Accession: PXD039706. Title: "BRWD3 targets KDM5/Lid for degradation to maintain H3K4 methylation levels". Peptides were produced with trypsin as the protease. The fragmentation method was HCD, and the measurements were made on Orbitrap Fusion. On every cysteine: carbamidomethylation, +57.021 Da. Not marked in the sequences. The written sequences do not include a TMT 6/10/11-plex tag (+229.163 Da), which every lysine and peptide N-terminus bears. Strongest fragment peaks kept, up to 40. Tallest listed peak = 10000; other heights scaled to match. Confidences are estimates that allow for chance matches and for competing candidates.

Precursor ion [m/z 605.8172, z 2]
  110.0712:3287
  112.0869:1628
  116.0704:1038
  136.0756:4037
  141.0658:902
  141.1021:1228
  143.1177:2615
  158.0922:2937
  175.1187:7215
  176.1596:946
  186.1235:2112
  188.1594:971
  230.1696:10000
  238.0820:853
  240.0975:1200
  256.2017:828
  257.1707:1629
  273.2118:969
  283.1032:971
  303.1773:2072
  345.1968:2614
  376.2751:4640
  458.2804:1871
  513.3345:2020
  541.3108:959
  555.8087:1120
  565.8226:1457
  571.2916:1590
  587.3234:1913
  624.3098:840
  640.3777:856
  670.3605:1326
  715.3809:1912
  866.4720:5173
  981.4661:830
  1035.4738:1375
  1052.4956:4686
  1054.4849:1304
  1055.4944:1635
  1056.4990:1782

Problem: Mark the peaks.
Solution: imm(R-NH3) 112.0869, y(1)-NH3+ 158.0922, y(1)+ 175.1187, whole tag 230.1696, b(1)+ 345.1968, b(2)+ 458.2804, b(3)+ 587.3234, y(5)+ 624.3098, b(4)+ 715.3809

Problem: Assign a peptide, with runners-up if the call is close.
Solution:
  DLEQFSSR (almost certain)

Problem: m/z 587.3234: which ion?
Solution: Peak at m/z 587.3234, assigned b(3)+: the first 3 residues (DLE), charge 1+.